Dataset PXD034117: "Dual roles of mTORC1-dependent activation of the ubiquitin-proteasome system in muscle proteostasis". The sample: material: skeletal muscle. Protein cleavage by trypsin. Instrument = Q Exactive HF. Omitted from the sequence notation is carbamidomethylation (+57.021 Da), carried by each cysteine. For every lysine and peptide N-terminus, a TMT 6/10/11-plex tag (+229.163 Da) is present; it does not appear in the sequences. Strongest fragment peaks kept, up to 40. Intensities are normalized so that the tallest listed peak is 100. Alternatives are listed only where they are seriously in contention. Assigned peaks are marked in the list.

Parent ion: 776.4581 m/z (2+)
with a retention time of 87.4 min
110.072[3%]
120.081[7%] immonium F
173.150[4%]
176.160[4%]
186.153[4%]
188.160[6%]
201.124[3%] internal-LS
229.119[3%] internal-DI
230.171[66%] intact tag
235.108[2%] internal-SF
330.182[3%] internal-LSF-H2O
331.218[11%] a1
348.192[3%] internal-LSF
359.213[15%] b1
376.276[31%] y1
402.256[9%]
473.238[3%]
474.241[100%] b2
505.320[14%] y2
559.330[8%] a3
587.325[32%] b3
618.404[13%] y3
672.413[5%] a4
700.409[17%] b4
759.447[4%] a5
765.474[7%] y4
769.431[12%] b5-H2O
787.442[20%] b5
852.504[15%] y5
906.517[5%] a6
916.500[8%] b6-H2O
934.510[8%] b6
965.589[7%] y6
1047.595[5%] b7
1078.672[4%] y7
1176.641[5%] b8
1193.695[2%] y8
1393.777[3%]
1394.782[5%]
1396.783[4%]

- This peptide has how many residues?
  Number of residues: 9.

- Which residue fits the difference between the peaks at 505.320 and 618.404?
  For a gap of 113.084, the match is leucine or isoleucine (L/I), with residue mass 113.084.

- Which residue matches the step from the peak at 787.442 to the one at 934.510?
  The match is phenylalanine (F): gap 147.068, residue mass 147.068.

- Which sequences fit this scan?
  EDILSFLEK (99%)